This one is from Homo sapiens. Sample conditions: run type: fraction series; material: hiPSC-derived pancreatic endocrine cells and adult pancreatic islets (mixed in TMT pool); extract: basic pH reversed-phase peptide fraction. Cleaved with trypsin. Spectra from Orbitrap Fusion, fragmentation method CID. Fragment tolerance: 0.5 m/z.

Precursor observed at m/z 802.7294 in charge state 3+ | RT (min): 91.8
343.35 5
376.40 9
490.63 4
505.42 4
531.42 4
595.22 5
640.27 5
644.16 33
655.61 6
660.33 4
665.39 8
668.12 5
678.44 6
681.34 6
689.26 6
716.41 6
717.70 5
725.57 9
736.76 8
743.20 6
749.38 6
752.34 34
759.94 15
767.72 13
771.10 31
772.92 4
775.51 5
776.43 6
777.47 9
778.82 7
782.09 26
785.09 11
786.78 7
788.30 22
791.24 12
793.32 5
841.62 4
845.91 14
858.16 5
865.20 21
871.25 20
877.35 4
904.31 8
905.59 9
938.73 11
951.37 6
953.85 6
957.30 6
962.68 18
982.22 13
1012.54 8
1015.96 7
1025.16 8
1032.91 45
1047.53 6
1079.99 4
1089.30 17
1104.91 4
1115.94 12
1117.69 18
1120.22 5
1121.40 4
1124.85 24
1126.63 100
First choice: (tmt)-ITSFPESEGYSYETSTK(tmt) with a sodium ion in place of a proton (+21.982 Da); the site is not settled (confidence 90%)
Source protein: Microtubule-associated protein 1B (MAP1B, P46821)
Residues: 2014-2030
Species: Homo sapiens
Observed mass: 2405.166 Da
Annotation: 376.40 = y1; 665.39 = y4; 644.16 = y9++; 752.34 = y11++; 865.20 = y13++; 938.73 = y14++; 982.22 = y15++; 1032.91 = y16++; 343.35 = b1; 531.42 = b3; 678.44 = b4; 775.51 = b5; 871.25 = b13++; 1015.96 = b16++; 660.33 = b4-H2O